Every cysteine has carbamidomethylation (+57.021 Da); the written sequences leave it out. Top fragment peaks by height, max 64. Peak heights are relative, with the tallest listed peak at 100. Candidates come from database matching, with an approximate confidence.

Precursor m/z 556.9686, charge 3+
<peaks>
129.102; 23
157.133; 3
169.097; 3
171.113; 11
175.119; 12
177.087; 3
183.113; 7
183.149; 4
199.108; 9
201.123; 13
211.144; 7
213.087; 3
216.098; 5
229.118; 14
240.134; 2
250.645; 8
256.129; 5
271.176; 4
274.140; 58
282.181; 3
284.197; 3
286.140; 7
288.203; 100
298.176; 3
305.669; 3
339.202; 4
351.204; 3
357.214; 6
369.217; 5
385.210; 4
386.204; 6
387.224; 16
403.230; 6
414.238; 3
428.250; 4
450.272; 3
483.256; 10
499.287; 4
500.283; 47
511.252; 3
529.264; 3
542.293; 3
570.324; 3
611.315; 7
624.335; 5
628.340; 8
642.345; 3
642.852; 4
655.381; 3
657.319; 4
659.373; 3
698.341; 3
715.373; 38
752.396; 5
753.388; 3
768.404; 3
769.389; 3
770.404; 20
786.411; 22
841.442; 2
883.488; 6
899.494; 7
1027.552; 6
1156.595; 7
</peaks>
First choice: LDGVKEQLASQPDLR, high
Mods: none | Calculated monoisotopic mass: 1667.8842 Da | Precursor mass error: -0.2 ppm | Explained intensity: 66% | Order not shown by the fragments: L1-D2
Fragment ions: 175.119: y1, 201.123: a2, 213.087: internal PD, 216.098: internal SQ, 229.118: b2, 250.645: y4^2+, 271.176: y2-NH3, 286.140: b3, 288.203: y2, 305.669: y5-H2O^2+, 357.214: a4, 385.210: b4, 386.204: y3-NH3, 403.230: y3, 483.256: y4-NH3, 499.287: internal KEQL, 500.283: y4, 611.315: y5-NH3, 624.335: b6-H2O, 628.340: y5, 642.345: b6, 642.852: y11^2+, 698.341: y6-NH3, 715.373: y6, 752.396: b7-H2O, 768.404: y7-H2O, 769.389: y7-NH3, 770.404: b7, 786.411: y7, 883.488: b8, 899.494: y8, 1027.552: y9, 1156.595: y10

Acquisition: Recorded for this sample: run type: standard. Fragmentation was done with HCD. Sample: chemically synthesised peptides.